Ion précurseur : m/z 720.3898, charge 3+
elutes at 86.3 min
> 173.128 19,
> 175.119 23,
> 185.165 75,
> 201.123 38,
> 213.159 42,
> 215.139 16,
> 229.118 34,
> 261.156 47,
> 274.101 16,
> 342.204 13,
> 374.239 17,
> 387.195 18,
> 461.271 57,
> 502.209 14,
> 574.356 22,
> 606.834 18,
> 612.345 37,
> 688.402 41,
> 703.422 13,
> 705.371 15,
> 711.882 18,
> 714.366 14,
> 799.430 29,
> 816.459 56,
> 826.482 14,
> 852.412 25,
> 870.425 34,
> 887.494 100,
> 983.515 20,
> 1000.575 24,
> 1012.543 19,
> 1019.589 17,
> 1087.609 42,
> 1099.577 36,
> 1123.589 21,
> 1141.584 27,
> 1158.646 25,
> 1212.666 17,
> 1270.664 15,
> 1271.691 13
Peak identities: 887.494 y8, 185.165 a2, 461.271 y4, 816.459 y7, 261.156 y2, 213.159 b2, 1087.609 y10, 688.402 y6, 201.123 internal-SL, 870.425 b9-H2O, 229.118 internal-DL, 799.430 y7-NH3, 1158.646 y11, 1000.575 y9, 574.356 y5, 173.128 internal-SL-CO, 374.239 y3, 215.139 internal-LT, 274.101 internal-TGD, 714.366 b7
Match: VLTGDLDSSLASLAQNLSINK
Match probability: 0.99
Precursor mass error: -0.3 ppm; Matched intensity: 66%; Neutral mass: 2158.148 Da; Residues whose order the peaks leave open: V1-L2, T3-D7, S8-L10, N20-K21

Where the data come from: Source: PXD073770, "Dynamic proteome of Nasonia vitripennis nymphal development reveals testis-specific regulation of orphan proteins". Material from Nasonia vitripennis was analysed. Proteolysis: trypsin. Which instrument? Q Exactive HF.